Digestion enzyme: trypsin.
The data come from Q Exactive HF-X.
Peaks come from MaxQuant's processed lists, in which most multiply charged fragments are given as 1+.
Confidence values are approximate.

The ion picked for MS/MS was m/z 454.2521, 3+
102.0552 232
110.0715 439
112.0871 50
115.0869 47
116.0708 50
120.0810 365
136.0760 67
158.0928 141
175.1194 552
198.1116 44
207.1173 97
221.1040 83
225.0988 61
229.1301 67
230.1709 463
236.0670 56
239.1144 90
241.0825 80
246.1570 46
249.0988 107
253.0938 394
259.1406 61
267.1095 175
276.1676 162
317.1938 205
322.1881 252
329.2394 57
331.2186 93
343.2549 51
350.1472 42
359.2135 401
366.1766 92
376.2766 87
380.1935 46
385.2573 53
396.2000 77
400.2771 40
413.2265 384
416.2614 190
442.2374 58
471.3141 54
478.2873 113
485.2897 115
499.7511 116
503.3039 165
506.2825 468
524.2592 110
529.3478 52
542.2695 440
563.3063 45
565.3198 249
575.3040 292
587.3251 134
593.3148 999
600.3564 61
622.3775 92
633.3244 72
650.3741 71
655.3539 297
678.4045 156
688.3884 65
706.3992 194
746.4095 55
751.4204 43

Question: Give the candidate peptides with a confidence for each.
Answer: (tmt)-EFSIIEHTR
Confidence: 99%

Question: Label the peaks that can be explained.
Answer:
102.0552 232 E immonium
110.0715 439 H immonium
112.0871 50 R-NH3 immonium
115.0869 47 ?
116.0708 50 ?
120.0810 365 F immonium
136.0760 67 ?
158.0928 141 y1-NH3
175.1194 552 y1
198.1116 44 y3-H2O^2
207.1173 97 y3^2
221.1040 83 internal HT-H2O
225.0988 61 ?
229.1301 67 ?
230.1709 463 tag ion
236.0670 56 ?
239.1144 90 internal HT
241.0825 80 ?
246.1570 46 ?
249.0988 107 internal EH-H2O
253.0938 394 ?
259.1406 61 y2-NH3
267.1095 175 internal EH
276.1676 162 y2
317.1938 205 ?
322.1881 252 ?
329.2394 57 ?
331.2186 93 a1
343.2549 51 ?
350.1472 42 ?
359.2135 401 b1
366.1766 92 ?
376.2766 87 ?
380.1935 46 internal IEH
385.2573 53 ?
396.2000 77 y3-NH3
400.2771 40 ?
413.2265 384 y3
416.2614 190 ?
442.2374 58 ?
471.3141 54 ?
478.2873 113 a2
485.2897 115 ?
499.7511 116 ?
503.3039 165 ?
506.2825 468 b2
524.2592 110 y4-H2O
529.3478 52 ?
542.2695 440 y4
563.3063 45 ?
565.3198 249 a3
575.3040 292 b3-H2O
587.3251 134 ?
593.3148 999 b3
600.3564 61 ?
622.3775 92 ?
633.3244 72 ?
650.3741 71 ?
655.3539 297 y5
678.4045 156 a4
688.3884 65 b4-H2O
706.3992 194 b4
746.4095 55 ?
751.4204 43 ?

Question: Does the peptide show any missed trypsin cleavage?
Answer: Missed cleavages: none.

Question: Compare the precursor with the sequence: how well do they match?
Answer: -0.4 ppm, based on a calculated m/z of 454.2523.